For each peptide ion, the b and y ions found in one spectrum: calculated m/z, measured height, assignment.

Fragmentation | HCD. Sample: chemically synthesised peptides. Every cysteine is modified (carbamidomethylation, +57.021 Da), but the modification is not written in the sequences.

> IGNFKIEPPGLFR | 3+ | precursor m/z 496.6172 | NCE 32
    mz=171.113 int=6 b2
    mz=175.119 int=8 y1
    mz=280.663 int=1 b5(2+)
    mz=295.176 int=21 y5(2+)
    mz=322.187 int=5 y2
    mz=343.703 int=39 y6(2+)
    mz=435.271 int=3 y3
    mz=492.293 int=24 y4
    mz=560.319 int=18 b5
    mz=589.346 int=100 y5
    mz=673.403 int=11 b6
    mz=686.398 int=55 y6
    mz=802.446 int=9 b7
    mz=815.441 int=3 y7
    mz=928.525 int=1 y8

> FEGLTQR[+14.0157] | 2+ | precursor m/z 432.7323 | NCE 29
    mz=189.135 int=22 y1
    mz=277.118 int=18 b2
    mz=317.193 int=3 y2
    mz=334.140 int=10 b3
    mz=418.241 int=16 y3
    mz=531.325 int=5 y4
    mz=588.346 int=100 y5
    mz=717.389 int=32 y6

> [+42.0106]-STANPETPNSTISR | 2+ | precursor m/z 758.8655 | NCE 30
    mz=175.119 int=5 y1
    mz=231.098 int=8 b2
    mz=262.151 int=5 y2
    mz=302.135 int=21 b3
    mz=375.235 int=3 y3
    mz=387.709 int=4 y7(2+)
    mz=416.178 int=6 b4
    mz=438.233 int=3 y8(2+)
    mz=476.283 int=4 y4
    mz=513.230 int=2 b5
    mz=551.280 int=28 y10(2+)
    mz=563.315 int=2 y5
    mz=608.302 int=3 y11(2+)
    mz=677.358 int=3 y6
    mz=774.410 int=55 y7
    mz=875.458 int=25 y8
    mz=1004.501 int=10 y9
    mz=1101.553 int=100 y10
    mz=1215.596 int=17 y11

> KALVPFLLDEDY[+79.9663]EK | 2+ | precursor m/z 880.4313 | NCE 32
    mz=147.113 int=3 y1
    mz=200.139 int=4 b2
    mz=276.155 int=2 y2
    mz=313.223 int=8 b3
    mz=412.292 int=54 b4
    mz=519.185 int=6 y3
    mz=634.212 int=6 y4
    mz=656.413 int=2 b6
    mz=674.789 int=7 y10(2+)
    mz=724.323 int=1 y11(2+)
    mz=763.255 int=8 y5
    mz=769.497 int=2 b7
    mz=878.282 int=12 y6
    mz=882.581 int=3 b8
    mz=991.366 int=12 y7
    mz=997.608 int=1 b9
    mz=1104.450 int=8 y8
    mz=1241.678 int=1 b11
    mz=1251.518 int=7 y9
    mz=1348.571 int=100 y10
    mz=1447.639 int=6 y11
    mz=1560.723 int=3 y12
    mz=1631.760 int=2 y13

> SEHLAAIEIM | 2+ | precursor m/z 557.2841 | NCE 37
    mz=150.058 int=59 y1
    mz=263.142 int=23 y2
    mz=354.141 int=52 b3
    mz=467.225 int=43 b4
    mz=538.262 int=55 b5
    mz=609.299 int=100 b6
    mz=722.383 int=43 b7
    mz=851.426 int=41 b8

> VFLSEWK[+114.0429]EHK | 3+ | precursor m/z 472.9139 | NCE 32
    mz=147.113 int=31 y1
    mz=247.144 int=38 b2
    mz=284.172 int=28 y2
    mz=413.214 int=22 y3
    mz=421.219 int=25 y5(2+)
    mz=485.741 int=20 y6(2+)
    mz=529.257 int=100 y7(2+)
    mz=585.799 int=96 y8(2+)
    mz=655.352 int=43 y4
    mz=841.432 int=57 y5
    mz=970.474 int=29 y6
    mz=1057.506 int=94 y7
    mz=1170.590 int=5 y8

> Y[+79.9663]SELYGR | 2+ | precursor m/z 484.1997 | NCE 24
    mz=175.119 int=5 y1
    mz=232.140 int=66 y2
    mz=331.069 int=63 b2
    mz=362.685 int=2 y6(2+)
    mz=395.204 int=100 y3
    mz=460.112 int=22 b3
    mz=508.288 int=68 y4
    mz=573.196 int=13 b4
    mz=637.330 int=58 y5
    mz=724.362 int=26 y6
    mz=736.259 int=5 b5

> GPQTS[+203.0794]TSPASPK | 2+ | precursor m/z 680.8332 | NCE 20
    mz=244.166 int=75 y2
    mz=283.140 int=35 b3
    mz=331.198 int=38 y3
    mz=384.188 int=54 b4
    mz=499.287 int=69 y5
    mz=586.320 int=51 y6
    mz=687.367 int=100 y7
    mz=977.479 int=11 y8
    mz=1078.526 int=57 y9
    mz=1206.585 int=10 y10

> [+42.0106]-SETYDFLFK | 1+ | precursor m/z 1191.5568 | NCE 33
    mz=147.113 int=10 y1
    mz=259.092 int=6 b2
    mz=294.181 int=37 y2
    mz=360.140 int=82 b3
    mz=407.265 int=36 y3
    mz=523.203 int=44 b4
    mz=554.334 int=42 y4
    mz=638.230 int=100 b5
    mz=669.361 int=13 y5
    mz=785.299 int=43 b6
    mz=832.424 int=5 y6
    mz=898.383 int=9 b7
    mz=933.472 int=2 y7